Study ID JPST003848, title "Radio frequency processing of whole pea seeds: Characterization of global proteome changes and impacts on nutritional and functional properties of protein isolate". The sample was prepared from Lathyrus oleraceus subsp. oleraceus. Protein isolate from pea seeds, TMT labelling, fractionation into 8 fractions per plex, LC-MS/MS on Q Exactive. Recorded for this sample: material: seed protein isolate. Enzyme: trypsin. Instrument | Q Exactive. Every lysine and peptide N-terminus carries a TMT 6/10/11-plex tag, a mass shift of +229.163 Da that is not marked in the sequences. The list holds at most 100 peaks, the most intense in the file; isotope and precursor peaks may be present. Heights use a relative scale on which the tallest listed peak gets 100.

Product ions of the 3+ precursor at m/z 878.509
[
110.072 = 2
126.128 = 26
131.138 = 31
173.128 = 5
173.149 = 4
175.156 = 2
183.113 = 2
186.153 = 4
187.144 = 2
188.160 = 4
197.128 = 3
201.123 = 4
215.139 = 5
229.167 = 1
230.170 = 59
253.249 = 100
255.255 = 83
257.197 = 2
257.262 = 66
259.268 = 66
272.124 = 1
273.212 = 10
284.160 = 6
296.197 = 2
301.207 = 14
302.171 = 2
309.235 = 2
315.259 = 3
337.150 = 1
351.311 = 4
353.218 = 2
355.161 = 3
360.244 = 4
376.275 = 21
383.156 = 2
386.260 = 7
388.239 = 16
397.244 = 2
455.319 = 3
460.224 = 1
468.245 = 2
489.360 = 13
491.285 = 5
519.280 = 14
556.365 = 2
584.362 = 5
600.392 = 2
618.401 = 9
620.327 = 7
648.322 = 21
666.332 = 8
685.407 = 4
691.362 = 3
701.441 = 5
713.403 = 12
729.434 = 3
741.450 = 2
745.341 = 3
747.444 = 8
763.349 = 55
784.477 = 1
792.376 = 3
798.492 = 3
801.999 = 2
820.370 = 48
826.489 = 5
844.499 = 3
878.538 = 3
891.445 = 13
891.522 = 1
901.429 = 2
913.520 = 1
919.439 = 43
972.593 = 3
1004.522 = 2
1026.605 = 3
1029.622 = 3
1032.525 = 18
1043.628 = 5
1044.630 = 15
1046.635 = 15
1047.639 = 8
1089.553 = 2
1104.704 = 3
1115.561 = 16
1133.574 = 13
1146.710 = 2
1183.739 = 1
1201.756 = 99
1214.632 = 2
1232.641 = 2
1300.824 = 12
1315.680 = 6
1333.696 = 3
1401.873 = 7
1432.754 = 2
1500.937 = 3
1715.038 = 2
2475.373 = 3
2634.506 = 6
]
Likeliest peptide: ASMEN[Deamidated]GVLTVTVPKEEIK
Confidence: confident
Modified residues: deamidation on N5
Monoisotopic mass: 2632.4966 Da
Order not fixed by the main ion series: none
Annotation: 126.13 reporter, 131.14 reporter, 173.13 internal-TV-CO, 183.11 internal-TV-H2O, 187.14 internal-LT-CO, 197.13 internal-VP, 201.12 internal-TV, 215.14 internal-LT, 230.17 cleaved tag, 272.12 internal-N[Deamidated]GV, 273.21 a1, 284.16 internal-TVT-H2O, 301.21 b1, 302.17 internal-TVT, 360.24 a2, 376.28 y1, 388.24 b2, 397.24 internal-VTVP, 455.32 internal-PK, 489.36 y2, 491.29 a3, 519.28 b3, 584.36 internal-PKE, 600.39 y3-H2O, 618.40 y3, 620.33 a4, 648.32 b4, 701.44 y8++, 713.40 internal-PKEE, 729.43 y4-H2O, 745.34 b5-H2O, 747.44 y4, 763.35 b5, 792.38 a6, 820.37 b6, 826.49 internal-PKEEI, 891.45 a7, 901.43 b7-H2O, 919.44 b7, 1004.52 a8, 1032.53 b8, 1104.70 y5, 1115.56 b9-H2O, 1133.57 b9, 1183.74 y6-H2O, 1201.76 y6, 1214.63 b10-H2O, 1232.64 b10, 1300.82 y7, 1315.68 b11-H2O, 1333.70 b11, 1401.87 y8, 1432.75 b12, 1500.94 y9